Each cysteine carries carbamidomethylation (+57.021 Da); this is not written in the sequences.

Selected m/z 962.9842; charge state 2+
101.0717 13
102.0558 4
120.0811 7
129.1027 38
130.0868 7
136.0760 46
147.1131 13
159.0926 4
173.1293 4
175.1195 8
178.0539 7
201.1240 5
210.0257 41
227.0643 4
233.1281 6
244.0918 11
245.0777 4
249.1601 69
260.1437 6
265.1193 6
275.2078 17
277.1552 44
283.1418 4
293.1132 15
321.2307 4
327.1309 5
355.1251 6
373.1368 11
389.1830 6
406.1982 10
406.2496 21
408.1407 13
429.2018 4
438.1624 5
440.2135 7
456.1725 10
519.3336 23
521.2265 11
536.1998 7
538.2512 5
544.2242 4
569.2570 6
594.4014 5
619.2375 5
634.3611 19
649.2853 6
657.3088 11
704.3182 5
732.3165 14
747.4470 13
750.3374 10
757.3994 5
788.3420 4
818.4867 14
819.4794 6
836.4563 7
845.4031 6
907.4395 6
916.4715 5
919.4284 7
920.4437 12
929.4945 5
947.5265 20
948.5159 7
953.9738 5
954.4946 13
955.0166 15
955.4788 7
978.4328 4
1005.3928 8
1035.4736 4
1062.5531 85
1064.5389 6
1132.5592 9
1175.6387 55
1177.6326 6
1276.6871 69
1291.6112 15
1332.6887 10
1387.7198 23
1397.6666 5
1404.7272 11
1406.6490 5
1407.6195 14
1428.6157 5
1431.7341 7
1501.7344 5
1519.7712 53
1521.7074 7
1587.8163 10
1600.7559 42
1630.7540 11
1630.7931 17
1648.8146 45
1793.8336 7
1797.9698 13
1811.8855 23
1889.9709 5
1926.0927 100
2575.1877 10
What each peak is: none made
ID: unidentified
Neutral mass: 1923.954 Da

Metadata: In terms of species, the sample is from Acanthamoeba castellanii str. Neff. Sample conditions: strain: Neff; material: purified mature cyst walls. Proteins were digested with trypsin.